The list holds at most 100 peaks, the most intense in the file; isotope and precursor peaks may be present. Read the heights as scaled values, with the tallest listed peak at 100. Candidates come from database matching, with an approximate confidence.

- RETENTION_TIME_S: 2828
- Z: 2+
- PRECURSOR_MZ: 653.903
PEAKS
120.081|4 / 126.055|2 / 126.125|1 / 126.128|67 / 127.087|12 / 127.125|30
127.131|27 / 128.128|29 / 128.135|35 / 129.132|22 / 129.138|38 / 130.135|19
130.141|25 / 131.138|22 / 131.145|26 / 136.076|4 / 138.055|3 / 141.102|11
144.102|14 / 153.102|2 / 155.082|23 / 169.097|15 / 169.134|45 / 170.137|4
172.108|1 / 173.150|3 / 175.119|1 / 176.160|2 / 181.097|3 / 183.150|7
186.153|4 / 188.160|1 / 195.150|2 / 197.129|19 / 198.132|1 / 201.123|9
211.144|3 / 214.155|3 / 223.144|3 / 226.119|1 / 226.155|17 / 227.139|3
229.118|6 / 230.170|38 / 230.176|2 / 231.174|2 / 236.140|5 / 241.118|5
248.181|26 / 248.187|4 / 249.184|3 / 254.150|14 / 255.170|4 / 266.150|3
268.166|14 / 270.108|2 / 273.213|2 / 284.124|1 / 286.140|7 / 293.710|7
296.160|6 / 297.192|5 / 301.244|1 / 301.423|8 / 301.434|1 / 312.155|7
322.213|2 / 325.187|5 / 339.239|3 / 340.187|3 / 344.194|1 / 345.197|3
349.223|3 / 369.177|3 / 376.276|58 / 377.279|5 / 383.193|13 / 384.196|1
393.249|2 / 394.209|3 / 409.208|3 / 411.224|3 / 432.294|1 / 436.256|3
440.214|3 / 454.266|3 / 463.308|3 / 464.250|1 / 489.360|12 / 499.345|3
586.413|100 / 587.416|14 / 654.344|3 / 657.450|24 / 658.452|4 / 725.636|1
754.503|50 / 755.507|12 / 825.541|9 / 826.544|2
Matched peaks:
* 376.28 = y1
* 489.36 = y2
* 586.41 = y3
* 657.45 = y4
* 754.50 = y5
* 825.54 = y6
* 229.12 = b2
* 286.14 = b3
* 383.19 = b4
* 464.25 = b5-H2O
* 201.12 = a2
* 127.09 = internal GP-CO
* 141.10 = internal AP-CO
* 155.08 = internal GP
* 169.10 = internal AP
* 169.13 = internal PV-CO
* 183.15 = internal PI-CO
* 197.13 = internal PV
* 211.14 = internal PI
* 254.15 = internal GPV
* 266.15 = internal PAP
* 268.17 = internal LGP
* 325.19 = internal GPVA
* 436.26 = internal PVAPA
* 230.17 = tag ion
* 126.13 = reporter ion
* 126.13 = reporter ion
* 127.13 = reporter ion
* 127.13 = reporter ion
* 128.13 = reporter ion
* 128.14 = reporter ion
* 129.13 = reporter ion
* 129.14 = reporter ion
* 130.14 = reporter ion
* 130.14 = reporter ion
* 131.14 = reporter ion
* 131.15 = reporter ion
* 170.14 = internal PV-CO M+1
* 198.13 = internal PV M+1
* 231.17 = tag ion M+1
* 377.28 = y1 M+1
* 384.20 = b4 M+1
* 587.42 = y3 M+1
* 658.45 = y4 M+1
* 755.51 = y5 M+1
* 826.54 = y6 M+1
Potential peptides:
#1 DLGPVAPAPIK[TMT6plex] (confidence 99%)
Elemental formula: C58[13C]4H104N13[15N]O16; Matched intensity: 81%; Protein's organism: Mus musculus; Neutral mass: 1305.791 Da; Order taken from the database: D1-L2

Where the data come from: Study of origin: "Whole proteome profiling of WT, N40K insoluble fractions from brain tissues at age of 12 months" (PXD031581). Species: Mus musculus. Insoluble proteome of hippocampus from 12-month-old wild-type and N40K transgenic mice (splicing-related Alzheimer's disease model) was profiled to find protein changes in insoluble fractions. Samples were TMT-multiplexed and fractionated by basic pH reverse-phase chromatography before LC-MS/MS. Recorded for this sample: run type: fraction series; material: hippocampus; time: 12 months of age; extract: RIPA-insoluble fraction (8 M urea, 2% SDS); tmt mix: wild type and N40K transgenic; fraction: 36. Cleaved with trypsin. MS2 spectra: HCD, acquired on Q Exactive HF.